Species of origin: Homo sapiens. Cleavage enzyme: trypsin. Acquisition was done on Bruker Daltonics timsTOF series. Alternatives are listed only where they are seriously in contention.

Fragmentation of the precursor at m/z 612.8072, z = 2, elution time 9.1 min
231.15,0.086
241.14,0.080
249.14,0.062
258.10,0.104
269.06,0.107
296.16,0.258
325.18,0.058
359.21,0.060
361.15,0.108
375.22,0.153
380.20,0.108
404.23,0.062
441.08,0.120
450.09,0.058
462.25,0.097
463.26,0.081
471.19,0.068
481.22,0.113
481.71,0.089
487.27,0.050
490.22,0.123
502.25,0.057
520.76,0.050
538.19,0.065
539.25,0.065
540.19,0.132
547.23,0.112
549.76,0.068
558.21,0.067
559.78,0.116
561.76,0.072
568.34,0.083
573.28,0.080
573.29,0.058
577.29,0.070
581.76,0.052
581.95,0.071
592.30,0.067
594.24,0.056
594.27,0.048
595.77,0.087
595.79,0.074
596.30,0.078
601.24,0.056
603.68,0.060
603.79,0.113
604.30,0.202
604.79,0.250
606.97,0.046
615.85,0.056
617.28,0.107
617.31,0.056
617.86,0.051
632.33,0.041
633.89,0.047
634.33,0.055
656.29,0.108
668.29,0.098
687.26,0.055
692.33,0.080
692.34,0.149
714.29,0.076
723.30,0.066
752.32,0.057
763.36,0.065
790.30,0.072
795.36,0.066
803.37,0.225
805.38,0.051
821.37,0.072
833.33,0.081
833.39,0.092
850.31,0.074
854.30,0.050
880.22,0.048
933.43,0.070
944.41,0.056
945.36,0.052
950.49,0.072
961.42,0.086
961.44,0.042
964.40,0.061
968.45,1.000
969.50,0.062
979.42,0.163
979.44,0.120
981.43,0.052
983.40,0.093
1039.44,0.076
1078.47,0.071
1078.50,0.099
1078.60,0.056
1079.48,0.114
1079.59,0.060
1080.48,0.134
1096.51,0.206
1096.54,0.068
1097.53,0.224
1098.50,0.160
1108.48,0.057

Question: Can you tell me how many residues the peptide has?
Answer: Residue count: 10.

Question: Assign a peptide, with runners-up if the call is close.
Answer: KQFETESEVK (confidence 0.99)

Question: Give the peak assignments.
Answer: y3 (375.22) | y4 (462.25) | y6 (692.34) | y8 (968.45) | y9 (1096.51) | b3 (404.23) | b5 (634.33) | b6 (763.36) | b8 (979.44) | b8++ (490.22) | b9 (1078.50) | y5-H2O (573.29) | y7-H2O (803.37) | y9-NH3 (1079.48) | b8-H2O (961.42) | b8-H2O++ (481.22) | b8-NH3++ (481.71) | prec-H2O++ (603.79) | prec-NH3++ (604.30) | prec-NH3++ M+1 (604.79) | y9-NH3 M+1 (1080.48)

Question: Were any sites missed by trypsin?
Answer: The chain stayed uncut after K1, which makes 1.

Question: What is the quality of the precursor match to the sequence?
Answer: Compared with the calculated m/z (612.8090), the error amounts to -2.9 ppm.